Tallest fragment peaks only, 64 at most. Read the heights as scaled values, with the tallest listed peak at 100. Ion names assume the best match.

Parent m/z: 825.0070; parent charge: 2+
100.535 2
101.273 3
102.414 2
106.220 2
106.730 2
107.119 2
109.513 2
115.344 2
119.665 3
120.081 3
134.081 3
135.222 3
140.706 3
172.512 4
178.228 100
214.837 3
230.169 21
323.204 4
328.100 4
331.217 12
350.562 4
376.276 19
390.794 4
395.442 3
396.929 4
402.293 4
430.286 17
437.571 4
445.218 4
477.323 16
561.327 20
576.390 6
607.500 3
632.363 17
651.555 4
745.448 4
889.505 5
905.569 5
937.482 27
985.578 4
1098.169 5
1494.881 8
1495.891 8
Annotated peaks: cleaved tag at 230.17, b1 at 331.22, y1 at 376.28, a2 at 402.29, b2 at 430.29, y2 at 477.32, b3 at 561.33, y3 at 576.39, b4 at 632.36, b5 at 745.45, b7 at 889.51
Ranked matches: {"(tmt)-TVMALGSLAVTK(tmt)": 0.99}
Modified residues: a TMT 6/10/11-plex tag on the N-terminus and a TMT 6/10/11-plex tag on K12; Molecular formula: C68[13C]8H135N15[15N]2O20S; Cleavages seen: 9 of 11; Precursor neutral mass: 1647.999 Da; Order taken from the database: G6-S7, L8-A9

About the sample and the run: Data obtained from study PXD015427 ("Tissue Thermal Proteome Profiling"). The analysed material came from Rattus norvegicus. Peptides were generated by digestion with trypsin. Spectra were acquired by HCD fragmentation; the instrument was Q Exactive.